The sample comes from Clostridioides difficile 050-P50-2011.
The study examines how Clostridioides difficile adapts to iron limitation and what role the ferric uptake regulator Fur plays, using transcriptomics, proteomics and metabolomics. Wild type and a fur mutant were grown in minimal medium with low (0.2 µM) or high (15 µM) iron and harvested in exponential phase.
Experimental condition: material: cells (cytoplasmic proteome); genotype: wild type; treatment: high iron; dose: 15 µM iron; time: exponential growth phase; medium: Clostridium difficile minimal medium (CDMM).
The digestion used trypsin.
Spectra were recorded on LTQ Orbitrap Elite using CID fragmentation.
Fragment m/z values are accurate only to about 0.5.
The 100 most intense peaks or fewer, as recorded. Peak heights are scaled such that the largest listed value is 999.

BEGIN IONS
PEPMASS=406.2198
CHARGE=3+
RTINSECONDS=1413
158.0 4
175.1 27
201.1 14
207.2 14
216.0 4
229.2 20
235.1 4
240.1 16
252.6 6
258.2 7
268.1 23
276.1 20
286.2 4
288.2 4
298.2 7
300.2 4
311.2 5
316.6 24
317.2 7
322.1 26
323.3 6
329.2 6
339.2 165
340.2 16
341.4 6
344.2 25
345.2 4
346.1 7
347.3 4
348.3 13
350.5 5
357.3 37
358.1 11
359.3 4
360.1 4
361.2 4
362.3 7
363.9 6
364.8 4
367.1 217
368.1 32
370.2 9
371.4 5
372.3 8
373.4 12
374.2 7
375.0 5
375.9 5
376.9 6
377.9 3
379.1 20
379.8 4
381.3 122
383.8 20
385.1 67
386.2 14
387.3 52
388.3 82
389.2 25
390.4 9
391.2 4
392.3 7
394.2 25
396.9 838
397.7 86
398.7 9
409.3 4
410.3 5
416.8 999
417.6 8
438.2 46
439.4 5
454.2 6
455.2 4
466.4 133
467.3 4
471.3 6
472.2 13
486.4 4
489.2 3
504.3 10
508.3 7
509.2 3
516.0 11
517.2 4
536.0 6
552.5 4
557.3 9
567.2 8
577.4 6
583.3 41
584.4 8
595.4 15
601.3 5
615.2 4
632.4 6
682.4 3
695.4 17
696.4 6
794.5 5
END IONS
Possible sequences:
#1 EGVVAEKVEEK - 0.99
Modifications: none | Bonds covered: 5 of 10 | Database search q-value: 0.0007 | Neutral mass: 1215.638 Da | Residues whose order the peaks leave open: E1-V3, K7-E9, E10-K11
Fragment assignments: 276.1: y2, 316.6: y5²⁺, 381.3: y6²⁺, 416.8: y7²⁺, 466.4: y8²⁺, 385.1: b4, 387.3: y3-H2O, 388.3: y3-NH3, 268.1: b3-H2O, 367.1: b4-H2O, 438.2: b5-H2O, 368.1: b4-H2O isotope, 386.2: b4 isotope, 389.2: y3-NH3 isotope